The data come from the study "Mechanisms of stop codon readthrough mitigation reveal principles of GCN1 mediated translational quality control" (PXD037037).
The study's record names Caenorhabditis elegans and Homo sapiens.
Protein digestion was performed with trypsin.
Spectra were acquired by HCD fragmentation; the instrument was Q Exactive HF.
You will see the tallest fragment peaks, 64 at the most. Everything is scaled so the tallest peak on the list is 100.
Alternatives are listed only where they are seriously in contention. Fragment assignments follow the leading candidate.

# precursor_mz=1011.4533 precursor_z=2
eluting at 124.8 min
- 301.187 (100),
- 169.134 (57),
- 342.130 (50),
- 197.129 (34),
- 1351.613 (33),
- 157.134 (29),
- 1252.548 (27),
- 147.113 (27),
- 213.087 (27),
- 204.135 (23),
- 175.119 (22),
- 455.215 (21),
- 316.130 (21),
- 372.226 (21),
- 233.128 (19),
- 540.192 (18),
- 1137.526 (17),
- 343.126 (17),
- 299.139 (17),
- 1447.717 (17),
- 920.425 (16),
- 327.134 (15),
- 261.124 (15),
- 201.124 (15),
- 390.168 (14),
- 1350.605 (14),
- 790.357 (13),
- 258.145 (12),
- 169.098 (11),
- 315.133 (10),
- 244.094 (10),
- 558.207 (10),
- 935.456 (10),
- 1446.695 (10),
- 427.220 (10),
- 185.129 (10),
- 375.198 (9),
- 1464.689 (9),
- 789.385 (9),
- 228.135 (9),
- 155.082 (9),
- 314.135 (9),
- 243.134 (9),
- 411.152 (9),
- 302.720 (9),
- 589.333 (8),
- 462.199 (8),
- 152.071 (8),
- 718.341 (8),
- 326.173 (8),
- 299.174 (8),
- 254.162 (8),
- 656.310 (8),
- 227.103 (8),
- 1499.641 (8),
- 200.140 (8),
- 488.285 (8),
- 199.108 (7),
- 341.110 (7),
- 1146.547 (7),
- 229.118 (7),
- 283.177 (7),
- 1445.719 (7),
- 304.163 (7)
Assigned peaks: 175.119 is y1 | 304.163 is y2 | 375.198 is y3 | 488.285 is y4 | 589.333 is y5 | 935.456 is y7 | 1137.526 is y9 | 1252.548 is y10 | 1351.613 is y11 | 1464.689 is y12 | 314.135 is b3 | 558.207 is b5 | 789.385 is y6-H2O | 1446.695 is y12-H2O | 411.152 is b4-H2O | 540.192 is b5-H2O | 342.130 is int PDE | 455.215 is int PDEI
Candidate: ESPDEIVDSDQW[Dioxidation]TLAER (very likely, 90%)
Modified residues: dioxidation on W12
Elemental formula: C84H128N22O36
Monoisotopic mass: 2020.8862 Da
Precursor error: +2.9 ppm
Bonds covered: 11 of 16
Protein match: NADH dehydrogenase [ubiquinone] 1 beta subcomplex subunit 9 (C16A3.5, Q18036)
Protein positions: 99-115
Organism: Caenorhabditis elegans
Observed mass: 2020.892 Da
Residues whose order the peaks leave open: E1-P3, D4-E5, S9-D10, Q11-W12